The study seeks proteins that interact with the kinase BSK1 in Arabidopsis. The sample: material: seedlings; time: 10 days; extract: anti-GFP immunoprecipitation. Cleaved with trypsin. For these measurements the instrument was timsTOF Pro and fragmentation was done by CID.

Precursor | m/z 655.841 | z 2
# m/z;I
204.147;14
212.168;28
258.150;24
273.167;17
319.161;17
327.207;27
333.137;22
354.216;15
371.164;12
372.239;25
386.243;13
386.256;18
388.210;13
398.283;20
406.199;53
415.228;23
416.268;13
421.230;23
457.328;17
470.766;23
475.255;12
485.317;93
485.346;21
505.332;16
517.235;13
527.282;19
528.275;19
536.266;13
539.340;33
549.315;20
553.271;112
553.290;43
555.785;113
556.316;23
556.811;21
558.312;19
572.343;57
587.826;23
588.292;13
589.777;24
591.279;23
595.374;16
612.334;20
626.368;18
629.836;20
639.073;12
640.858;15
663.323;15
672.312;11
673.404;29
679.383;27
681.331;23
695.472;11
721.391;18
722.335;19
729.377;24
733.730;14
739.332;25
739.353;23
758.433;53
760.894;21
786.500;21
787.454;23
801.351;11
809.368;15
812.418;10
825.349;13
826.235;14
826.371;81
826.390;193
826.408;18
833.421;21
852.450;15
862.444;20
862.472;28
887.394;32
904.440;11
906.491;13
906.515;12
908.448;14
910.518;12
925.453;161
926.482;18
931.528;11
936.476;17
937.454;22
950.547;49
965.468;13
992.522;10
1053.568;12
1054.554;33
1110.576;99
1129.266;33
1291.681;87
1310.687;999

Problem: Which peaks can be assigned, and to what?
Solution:
m/z 319.161: y3 +DGK
m/z 406.199: y4 +S
m/z 553.271: y5 +F
m/z 739.332: y6 +W
m/z 826.371: y7 +S
m/z 925.453: y8 +V
m/z 1053.568: y9 +K
m/z 527.282: y9(2+)
m/z 1110.576: y10 +G
m/z 555.785: y10(2+)
m/z 612.334: y11(2+) +I
m/z 258.150: b3 +SIG
m/z 386.243: b4 +K
m/z 485.317: b5 +V
m/z 572.343: b6 +S
m/z 758.433: b7 +W
m/z 992.522: b9 +FS
m/z 722.335: y6-NH3
m/z 809.368: y7-NH3
m/z 1310.687: precursor
m/z 398.283: internal-IGKV

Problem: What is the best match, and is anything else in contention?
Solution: SIGKVSWFSDGK 99%

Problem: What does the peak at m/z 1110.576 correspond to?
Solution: That peak, m/z 1110.576, is y10: the last 10 residues (GKVSWFSDGK), charge 1+.

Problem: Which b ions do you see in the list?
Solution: b3, b4, b5, b6, b7 and b9.